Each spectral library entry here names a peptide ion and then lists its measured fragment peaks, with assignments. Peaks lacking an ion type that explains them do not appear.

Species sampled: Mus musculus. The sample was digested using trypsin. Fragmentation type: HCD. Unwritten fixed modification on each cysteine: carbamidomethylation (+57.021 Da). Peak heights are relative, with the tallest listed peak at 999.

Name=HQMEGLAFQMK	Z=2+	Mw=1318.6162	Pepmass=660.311
"Ion m/z","abundance","Annotation"
"101.071","323","Q immonium"
"102.055","101","E immonium"
"104.053","101","M immonium"
"110.071","999","H immonium"
"120.081","501","F immonium"
"129.102","548","y(1)-H2O"
"130.086","212","y(1)-NH3"
"147.113","429","y(1)"
"157.133","99","internal LA-CO"
"185.128","84","internal LA"
"242.149","123","internal GLA"
"249.098","191","b(2)-NH3"
"266.124","325","b(2)"
"276.134","86","internal FQ"
"278.153","157","y(2)"
"389.185","91","y(3)-NH3"
"553.279","115","y(4)"
"624.317","184","y(5)"
"696.313","132","b(6)"
"767.349","317","b(7)"
"794.424","104","y(7)"
"914.418","113","b(8)"
"923.464","91","y(8)"
"1042.476","90","b(9)"
"1054.505","253","y(9)"
"1165.540","86","y(10)-NH3"
"1182.564","92","y(10)"
Estimated confidence: very likely

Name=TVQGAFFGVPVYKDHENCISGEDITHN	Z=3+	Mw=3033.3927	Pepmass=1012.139
"Ion m/z","abundance","Annotation"
"101.071","544","Q immonium"
"110.071","384","H immonium"
"120.081","248","F immonium"
"173.129","999","a(2)"
"186.087","230","y(3)^2+"
"201.124","321","b(2)"
"239.114","175","internal TH"
"257.125","316","internal QGA"
"270.120","509","y(2)"
"311.172","98","b(3)-H2O"
"329.182","158","b(3)"
"352.166","113","internal FFG"
"371.168","298","y(3)"
"386.203","131","b(4)"
"439.230","149","b(5)-H2O"
"457.241","107","b(5)"
"484.252","127","y(4)"
"599.279","97","y(5)"
"785.344","109","y(7)"
"872.375","205","y(8)"
"966.414","112","y(16)^2+"
"1055.470","108","y(18)-H2O^2+"
"1055.965","278","y(18)-NH3^2+"
"1064.475","920","y(18)^2+"
"1134.010","99","y(20)-NH3^2+"
"1142.520","304","y(20)^2+"
"1207.545","97","y(21)-NH3^2+"
"1216.054","278","y(21)^2+"
"1259.533","115","y(11)"
"1289.589","215","y(22)^2+"
"1353.619","183","y(24)^2+"
"1409.137","117","y(25)-NH3^2+"
"1525.637","125","y(13)"
"1640.663","96","y(14)"
Estimated confidence: near certain